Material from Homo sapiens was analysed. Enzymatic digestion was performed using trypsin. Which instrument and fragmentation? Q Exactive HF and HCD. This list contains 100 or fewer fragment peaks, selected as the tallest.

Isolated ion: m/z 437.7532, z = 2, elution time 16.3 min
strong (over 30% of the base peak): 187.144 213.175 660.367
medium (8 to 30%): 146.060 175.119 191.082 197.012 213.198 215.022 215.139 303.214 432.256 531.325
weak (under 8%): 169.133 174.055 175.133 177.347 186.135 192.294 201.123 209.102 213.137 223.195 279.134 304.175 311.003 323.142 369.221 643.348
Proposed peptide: TLEVEKR (near certain)
PTMs: none | Chemical formula: C37H67N11O13 | Theoretical neutral mass: 873.4920 Da | Matched intensity: 59% | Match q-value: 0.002 | From protein: Nuclear receptor corepressor 1 (NCOR1, O75376) | Protein's organism: Homo sapiens | Neutral mass: 873.492 Da | Residues whose order the peaks leave open: T1-L2
Identified fragments:
175.119,y1
303.214,y2
432.256,y3
531.325,y4
660.367,y5
215.139,b2
187.144,a2